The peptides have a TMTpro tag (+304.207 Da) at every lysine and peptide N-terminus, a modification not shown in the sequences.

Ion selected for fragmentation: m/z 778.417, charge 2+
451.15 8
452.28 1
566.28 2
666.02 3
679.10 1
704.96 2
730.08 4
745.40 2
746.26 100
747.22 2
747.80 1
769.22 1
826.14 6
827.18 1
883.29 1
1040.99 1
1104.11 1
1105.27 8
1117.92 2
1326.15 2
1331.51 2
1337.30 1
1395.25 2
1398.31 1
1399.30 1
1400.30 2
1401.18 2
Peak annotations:
ion	m/z
y1	451.15
y2	566.28
y4	826.14
b3	730.08
b6	1105.27
y1+i	452.28
y4+i	827.18
Best match: M[+15.9949]YDFLDK [confident]
Molecular formula: C59[13C]14H112N10[15N]4O20S
Monoisotopic mass: 1554.8249 Da
Share of listed intensity explained: 19%
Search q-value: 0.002
Measured neutral mass: 1554.819 Da
Residues whose order the peaks leave open: M1-D3, F4-L5

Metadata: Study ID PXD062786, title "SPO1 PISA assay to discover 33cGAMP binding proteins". Sample from Bacillus phage SPO1. The study asks which proteins in Bacillus phage SPO1-infected cell lysate bind the bacterial immune signal 3′3′-cGAMP, as part of discovering the anti-CBASS protein Acb4. Lysates were incubated with buffer, 3′3′-cGAMP or 3′3′-cGG, heated across a temperature gradient, and the soluble proteins were compared by TMT-multiplexed proteome integral solubility alteration (PISA) proteomics. Sample conditions: material: phage-infected cell lysate; extract: soluble protein after heat treatment (PISA); multiplexed conditions: buffer control, 3′3′-cGAMP 200 µM, 3′3′-cGG 200 µM; heat gradient 48–58 °C. The proteins were cleaved with trypsin. These are CID spectra acquired on Orbitrap Eclipse. Fragment masses are of low resolution, good to about 0.5 m/z.